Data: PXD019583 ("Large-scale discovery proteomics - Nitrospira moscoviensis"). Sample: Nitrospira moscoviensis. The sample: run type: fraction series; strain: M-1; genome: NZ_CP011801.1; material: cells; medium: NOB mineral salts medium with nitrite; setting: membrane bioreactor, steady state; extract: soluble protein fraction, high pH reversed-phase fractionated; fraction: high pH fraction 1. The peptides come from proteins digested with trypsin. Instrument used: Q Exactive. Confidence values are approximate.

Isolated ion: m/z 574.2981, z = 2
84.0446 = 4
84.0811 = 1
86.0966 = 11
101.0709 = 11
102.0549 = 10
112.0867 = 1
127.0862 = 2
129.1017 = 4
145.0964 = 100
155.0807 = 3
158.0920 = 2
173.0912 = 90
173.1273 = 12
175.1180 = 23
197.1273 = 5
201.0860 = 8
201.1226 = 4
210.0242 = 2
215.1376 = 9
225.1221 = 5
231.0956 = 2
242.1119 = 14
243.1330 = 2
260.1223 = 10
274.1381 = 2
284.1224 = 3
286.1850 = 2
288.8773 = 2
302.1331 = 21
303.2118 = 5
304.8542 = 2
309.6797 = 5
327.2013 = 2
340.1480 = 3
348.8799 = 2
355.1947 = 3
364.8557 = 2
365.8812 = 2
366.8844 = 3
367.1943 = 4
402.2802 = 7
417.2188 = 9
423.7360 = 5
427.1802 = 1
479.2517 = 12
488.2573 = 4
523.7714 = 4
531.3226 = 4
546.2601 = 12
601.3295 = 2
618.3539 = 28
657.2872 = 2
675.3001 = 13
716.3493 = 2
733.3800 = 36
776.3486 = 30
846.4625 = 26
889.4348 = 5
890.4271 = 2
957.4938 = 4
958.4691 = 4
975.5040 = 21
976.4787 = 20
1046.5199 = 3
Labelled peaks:
mz,ion
84.0446,imm E-18
84.0811,imm K-17
86.0966,imm L/I
102.0549,imm E
112.0867,imm R-17
145.0964,a2
155.0807,b2-18
158.0920,y1-17
173.0912,b2
175.1180,y1
201.0860,internal-AE
215.1376,internal-EL-28
225.1221,internal-EL-18
243.1330,internal-EL
274.1381,a3
284.1224,b3-18
286.1850,y2-17
302.1331,b3
303.2118,y2
309.6797,y5^2
367.1943,y6^2
402.2802,y3
423.7360,y7^2
479.2517,y8-18^2
488.2573,y8^2
523.7714,y9^2
531.3226,y4
601.3295,y5-17
618.3539,y5
716.3493,y6-17
733.3800,y6
846.4625,y7
957.4938,y8-18
975.5040,y8
Best candidate: TAELDSEVKR - 99%
Modified residues: none
Molecular formula: C47H82N14O19
Error: -5.6 ppm
Explained intensity: 71%
Cleavages seen: 9 of 9
Taxon: Nitrospira moscoviensis
Residues the ladder does not order: none
Probable second peptide in the scan: TASLTEEGNAR, 2+, precursor 574.78. Ions: b3 260.1223, y4 417.2188, y5 546.2601, y6 675.3001, y7 776.3486, y8 889.4348